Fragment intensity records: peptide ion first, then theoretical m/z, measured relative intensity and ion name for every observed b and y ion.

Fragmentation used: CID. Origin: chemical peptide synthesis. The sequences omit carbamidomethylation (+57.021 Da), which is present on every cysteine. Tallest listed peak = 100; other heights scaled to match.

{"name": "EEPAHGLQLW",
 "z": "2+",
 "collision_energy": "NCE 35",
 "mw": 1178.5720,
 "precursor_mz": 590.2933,
 "peak_list": [[975.489, 100, "b9"], [318.181, 97, "y2"], [205.097, 90, "y1"], [461.251, 87, "y8++"], [862.405, 73, "b8"], [921.494, 61, "y8"], [488.248, 59, "b9++"], [734.347, 23, "b7"], [446.240, 19, "y3"], [259.092, 15, "b2"], [564.241, 11, "b5"], [559.324, 11, "y4"], [431.706, 10, "b8++"], [753.404, 7, "y6"], [616.345, 4, "y5"], [621.263, 2, "b6"], [525.772, 2, "y9++"], [824.441, 2, "y7"], [427.182, 1, "b4"], [356.145, 1, "b3"], [1050.537, 1, "y9"]]}

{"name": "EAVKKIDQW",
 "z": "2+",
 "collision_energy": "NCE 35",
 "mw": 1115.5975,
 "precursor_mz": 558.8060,
 "peak_list": [[784.456, 100, "b7"], [458.766, 49, "y7++"], [333.156, 48, "y2"], [817.457, 41, "y6"], [494.285, 41, "y8++"], [689.362, 39, "y5"], [448.183, 34, "y3"], [456.761, 19, "b8++"], [912.515, 18, "b8"], [205.097, 16, "y1"], [669.429, 16, "b6"], [916.525, 12, "y7"], [409.232, 11, "y6++"], [201.087, 10, "b2"], [300.155, 8, "b3"], [392.732, 6, "b7++"], [428.250, 5, "b4"], [987.562, 1, "y8"], [345.184, 1, "y5++"]]}

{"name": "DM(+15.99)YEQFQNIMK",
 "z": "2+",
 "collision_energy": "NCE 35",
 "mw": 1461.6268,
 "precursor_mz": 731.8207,
 "peak_list": [[1200.572, 100, "y9"], [908.466, 88, "y7"], [505.280, 87, "y4"], [780.407, 85, "y6"], [633.339, 71, "y5"], [1185.488, 67, "b9"], [1037.508, 66, "y8"], [683.234, 54, "b5"], [830.303, 45, "b6"], [958.361, 44, "b7"], [555.176, 40, "b4"], [1316.529, 38, "b10"], [426.133, 35, "b3"], [391.237, 34, "y3"], [263.070, 32, "b2"], [278.153, 32, "y2"], [600.790, 24, "y9++"], [1072.404, 21, "b8"], [674.307, 17, "y10++"], [519.258, 13, "y8++"], [317.173, 2, "y5++"]]}

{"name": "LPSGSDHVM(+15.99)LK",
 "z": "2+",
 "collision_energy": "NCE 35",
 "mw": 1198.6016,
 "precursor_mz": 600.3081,
 "peak_list": [[543.766, 100, "y10++"], [495.240, 26, "y9++"], [989.472, 22, "y9"], [643.360, 14, "y5"], [557.257, 12, "b6"], [902.440, 9, "y8"], [1053.503, 7, "b10"], [793.384, 6, "b8"], [407.232, 6, "y3"], [940.419, 5, "b9"], [506.301, 4, "y4"], [845.419, 4, "y7"], [470.713, 4, "b9++"], [694.315, 4, "b7"], [451.724, 4, "y8++"], [758.387, 4, "y6"], [527.255, 4, "b10++"], [211.144, 3, "b2"], [1086.525, 3, "y10"], [260.197, 2, "y2"], [442.230, 2, "b5"], [298.176, 1, "b3"], [355.198, 1, "b4"], [423.213, 1, "y7++"], [397.196, 1, "b8++"], [379.697, 1, "y6++"], [322.183, 1, "y5++"]]}

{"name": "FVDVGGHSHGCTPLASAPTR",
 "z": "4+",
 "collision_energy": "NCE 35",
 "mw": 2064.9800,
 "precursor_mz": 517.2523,
 "peak_list": [[373.219, 100, "y3"], [565.263, 44, "b17+++"], [565.785, 44, "y11++"], [768.357, 39, "b15++"], [535.923, 37, "y16+++"], [732.838, 32, "b14++"], [531.289, 21, "y5"], [811.873, 19, "b16++"], [541.584, 16, "b16+++"], [488.894, 15, "b14+++"], [602.326, 14, "y6"], [444.257, 10, "y4"], [607.288, 10, "y18+++"], [266.148, 8, "y5++"], [247.144, 8, "b2"], [847.391, 8, "b17++"], [451.200, 8, "b13+++"], [497.909, 8, "y14+++"], [676.296, 7, "b13++"], [627.770, 7, "b12++"], [187.113, 7, "y3++"], [301.666, 6, "y6++"], [461.239, 5, "b4"], [634.314, 5, "y12++"], [362.171, 3, "b3"], [715.410, 3, "y7"], [418.849, 2, "b12+++"], [276.167, 2, "y2"], [222.632, 2, "y4++"], [640.311, 2, "y19+++"], [468.720, 2, "b9++"], [457.259, 2, "y9++"], [631.297, 2, "b19+++"], [597.614, 2, "b18+++"], [575.282, 1, "b6"], [452.223, 1, "y13+++"], [400.190, 1, "b8++"], [406.735, 1, "y8++"], [577.246, 1, "b11++"], [568.946, 1, "y17+++"], [537.274, 1, "y10++"], [677.830, 1, "y13++"], [175.119, 1, "y1"], [746.360, 1, "y14++"], [423.212, 1, "y12+++"], [799.373, 1, "b8"], [358.208, 1, "y7++"], [936.432, 1, "b9"], [356.674, 1, "b7++"], [852.915, 1, "y17++"], [946.441, 1, "b19++"], [712.341, 1, "b7"], [385.166, 1, "b11+++"], [895.918, 1, "b18++"], [910.429, 1, "y18++"]]}

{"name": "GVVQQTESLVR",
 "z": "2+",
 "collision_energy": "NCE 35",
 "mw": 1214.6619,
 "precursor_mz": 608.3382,
 "peak_list": [[530.293, 100, "y9++"], [832.452, 60, "y7"], [704.394, 52, "y6"], [480.759, 43, "y8++"], [960.511, 39, "y8"], [474.303, 35, "y4"], [1041.557, 29, "b10"], [512.283, 22, "b5"], [274.187, 17, "y2"], [942.489, 16, "b9"], [742.373, 15, "b7"], [603.346, 14, "y5"], [387.271, 11, "y3"], [256.166, 10, "b3"], [384.224, 9, "b4"], [829.405, 7, "b8"], [1059.579, 7, "y9"], [175.119, 5, "y1"], [579.828, 3, "y10++"], [613.330, 1, "b6"], [302.177, 1, "y5++"], [416.730, 1, "y7++"], [352.701, 1, "y6++"]]}